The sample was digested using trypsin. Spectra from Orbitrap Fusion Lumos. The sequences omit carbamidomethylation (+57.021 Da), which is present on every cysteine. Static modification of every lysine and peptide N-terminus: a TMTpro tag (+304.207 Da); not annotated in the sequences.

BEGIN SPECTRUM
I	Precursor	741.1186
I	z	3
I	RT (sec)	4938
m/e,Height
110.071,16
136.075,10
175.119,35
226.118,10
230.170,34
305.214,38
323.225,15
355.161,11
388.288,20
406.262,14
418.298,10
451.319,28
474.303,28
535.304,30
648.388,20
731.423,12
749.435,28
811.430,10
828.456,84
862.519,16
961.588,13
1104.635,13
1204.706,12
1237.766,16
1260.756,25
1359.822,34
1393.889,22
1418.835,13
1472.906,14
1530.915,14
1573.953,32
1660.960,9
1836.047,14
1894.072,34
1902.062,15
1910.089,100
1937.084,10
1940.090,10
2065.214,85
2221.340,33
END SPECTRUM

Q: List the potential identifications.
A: TEITIVKPQESVLR (prob. 99%)

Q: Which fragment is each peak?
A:
175.119,y1
226.118,int PQ
305.214,intact tag
355.161,int PQE
406.262,b1
474.303,y4
535.304,b2
648.388,b3
731.423,b4-H2O
749.435,b4
811.430,y7-NH3
828.456,y7
862.519,b5
961.588,b6
1260.756,y8
1359.822,y9
1393.889,b7
1472.906,y10
1573.953,y11
2221.340,precursor

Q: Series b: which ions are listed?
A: b1, b2, b3, b4, b5, b6 and b7.